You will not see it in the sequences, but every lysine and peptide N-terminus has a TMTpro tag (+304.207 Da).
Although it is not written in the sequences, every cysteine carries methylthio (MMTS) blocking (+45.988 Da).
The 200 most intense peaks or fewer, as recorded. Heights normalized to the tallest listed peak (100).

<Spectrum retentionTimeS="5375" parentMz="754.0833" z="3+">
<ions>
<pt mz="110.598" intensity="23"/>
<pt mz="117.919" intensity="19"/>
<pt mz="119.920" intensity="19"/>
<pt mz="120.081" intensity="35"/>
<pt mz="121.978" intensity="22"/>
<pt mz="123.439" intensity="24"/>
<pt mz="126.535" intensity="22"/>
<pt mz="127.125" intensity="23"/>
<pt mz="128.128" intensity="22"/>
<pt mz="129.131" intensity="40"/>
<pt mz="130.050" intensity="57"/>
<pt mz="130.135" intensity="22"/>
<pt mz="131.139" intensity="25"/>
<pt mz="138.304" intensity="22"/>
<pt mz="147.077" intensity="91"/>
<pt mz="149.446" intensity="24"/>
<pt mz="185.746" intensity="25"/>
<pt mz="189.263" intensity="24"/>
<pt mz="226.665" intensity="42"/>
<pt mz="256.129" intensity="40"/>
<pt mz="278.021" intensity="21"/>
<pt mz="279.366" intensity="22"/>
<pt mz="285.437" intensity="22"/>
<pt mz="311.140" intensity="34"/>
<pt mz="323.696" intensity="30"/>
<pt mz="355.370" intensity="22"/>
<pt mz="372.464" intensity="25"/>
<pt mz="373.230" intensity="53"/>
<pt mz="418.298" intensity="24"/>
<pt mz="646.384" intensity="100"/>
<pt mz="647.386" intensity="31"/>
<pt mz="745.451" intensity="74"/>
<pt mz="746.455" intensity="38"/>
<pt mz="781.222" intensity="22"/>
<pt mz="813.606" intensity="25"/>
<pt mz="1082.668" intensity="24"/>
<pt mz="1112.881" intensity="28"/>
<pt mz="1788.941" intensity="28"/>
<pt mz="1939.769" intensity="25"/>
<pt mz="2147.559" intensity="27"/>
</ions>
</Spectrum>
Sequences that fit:
#1 INNVIDNLIVAPGTFEVQ, probability 60%
#2 something unlisted, probability 40%
Ion assignments:
| m/z | ion |
|---|---|
| 646.384 | b3 |
| 147.077 | y1 |
| 745.451 | b4 |
| 256.129 | internal PGT |
| 129.131 | reporter ion |
| 746.455 | b4 isotope |
| 120.081 | imm. F |
| 647.386 | b3 isotope |
| 131.139 | reporter ion |
| 418.298 | b1 |
| 127.125 | reporter ion |
| 128.128 | reporter ion |
| 130.135 | reporter ion |

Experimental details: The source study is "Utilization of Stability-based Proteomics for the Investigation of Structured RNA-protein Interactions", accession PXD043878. The sample was sourced from Homo sapiens. Conditions of this sample: strain: LNCaP; material: nuclear lysate. The enzyme used for digestion was trypsin. Run on Orbitrap Exploris 480, fragmented with HCD.